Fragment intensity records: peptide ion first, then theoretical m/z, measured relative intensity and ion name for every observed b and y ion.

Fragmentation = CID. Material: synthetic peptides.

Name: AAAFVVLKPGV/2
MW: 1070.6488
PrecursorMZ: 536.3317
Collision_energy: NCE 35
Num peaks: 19
214.119 5 b3
272.160 70 y3
356.242 1 y7²⁺
361.187 15 b4
400.255 95 y4
429.776 4 y8²⁺
449.281 8 b9²⁺
460.255 48 b5
465.295 7 y9²⁺
477.792 5 b10²⁺
500.813 4 y10²⁺
513.340 46 y5
559.324 39 b6
612.408 74 y6
672.408 100 b7
711.476 40 y7
800.503 79 b8
858.545 9 y8
929.582 3 y9

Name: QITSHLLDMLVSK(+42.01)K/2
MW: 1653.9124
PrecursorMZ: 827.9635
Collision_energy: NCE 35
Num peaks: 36
242.150 2 b2
317.218 8 y2
343.198 3 b3
397.232 3 b7²⁺
404.250 49 y3
430.230 8 b4
454.745 3 b8²⁺
488.281 5 y8²⁺
503.319 26 y4
520.266 1 b9²⁺
567.289 13 b5
576.808 2 b10²⁺
613.352 20 y10²⁺
616.403 20 y5
626.342 4 b11²⁺
656.868 15 y11²⁺
669.858 3 b12²⁺
680.373 19 b6
707.392 35 y12²⁺
747.443 100 y6
754.911 8 b13²⁺
763.934 39 y13²⁺
793.457 14 b7
862.470 46 y7
908.484 41 b8
975.554 77 y8
1039.524 14 b9
1088.638 55 y9
1152.608 18 b10
1225.697 22 y10
1251.677 35 b11
1312.729 19 y11
1338.709 8 b12
1413.777 32 y12
1508.814 13 b13
1526.861 1 y13

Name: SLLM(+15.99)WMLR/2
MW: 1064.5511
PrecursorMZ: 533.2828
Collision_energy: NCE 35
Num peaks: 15
175.119 28 y1
201.123 17 b2
288.203 44 y2
314.207 11 b3
376.683 17 y5²⁺
419.243 28 y3
433.225 100 y6²⁺
461.243 44 b4
489.767 33 y7²⁺
605.323 50 y4
647.322 11 b5
752.358 44 y5
778.363 22 b6
865.442 61 y6
891.447 22 b7